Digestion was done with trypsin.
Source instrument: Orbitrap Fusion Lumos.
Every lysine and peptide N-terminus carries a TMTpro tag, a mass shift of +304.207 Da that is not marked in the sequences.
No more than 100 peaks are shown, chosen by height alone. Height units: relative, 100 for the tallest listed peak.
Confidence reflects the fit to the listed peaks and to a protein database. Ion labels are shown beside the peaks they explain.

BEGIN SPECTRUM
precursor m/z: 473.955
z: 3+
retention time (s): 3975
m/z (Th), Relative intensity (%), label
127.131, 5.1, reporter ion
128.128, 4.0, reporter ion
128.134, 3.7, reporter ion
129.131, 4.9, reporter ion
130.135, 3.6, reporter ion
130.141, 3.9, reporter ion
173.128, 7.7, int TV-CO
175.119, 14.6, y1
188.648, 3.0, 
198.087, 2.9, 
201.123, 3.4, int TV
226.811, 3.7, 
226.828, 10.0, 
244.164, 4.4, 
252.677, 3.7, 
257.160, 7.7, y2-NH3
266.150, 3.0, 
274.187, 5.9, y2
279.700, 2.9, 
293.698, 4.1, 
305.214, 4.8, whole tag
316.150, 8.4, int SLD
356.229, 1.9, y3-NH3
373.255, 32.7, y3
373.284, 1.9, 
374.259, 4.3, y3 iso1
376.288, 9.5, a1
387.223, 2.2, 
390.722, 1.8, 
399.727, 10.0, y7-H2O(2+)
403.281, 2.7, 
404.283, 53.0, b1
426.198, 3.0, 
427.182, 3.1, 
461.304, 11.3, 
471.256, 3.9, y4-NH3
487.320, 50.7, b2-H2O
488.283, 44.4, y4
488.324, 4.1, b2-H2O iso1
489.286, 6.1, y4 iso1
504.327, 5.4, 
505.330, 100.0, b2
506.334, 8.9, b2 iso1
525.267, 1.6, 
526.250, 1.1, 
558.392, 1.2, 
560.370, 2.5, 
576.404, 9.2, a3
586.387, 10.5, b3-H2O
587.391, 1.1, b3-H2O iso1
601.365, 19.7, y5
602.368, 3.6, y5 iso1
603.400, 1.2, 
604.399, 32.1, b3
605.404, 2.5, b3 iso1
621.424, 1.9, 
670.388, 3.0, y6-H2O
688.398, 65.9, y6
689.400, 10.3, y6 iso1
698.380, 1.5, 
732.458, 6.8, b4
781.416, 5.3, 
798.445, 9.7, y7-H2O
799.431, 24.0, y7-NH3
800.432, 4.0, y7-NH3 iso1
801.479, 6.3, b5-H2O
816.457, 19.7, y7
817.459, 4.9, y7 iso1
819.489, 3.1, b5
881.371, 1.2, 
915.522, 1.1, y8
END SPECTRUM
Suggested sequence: VTVQSLDVVR
ID confidence: 99%
Modified residues: only the fixed ones; Molecular formula: C56[13C]7H111N15[15N]2O19; Backbone bonds with an ion: 9 of 9; Observed mass: 1418.843 Da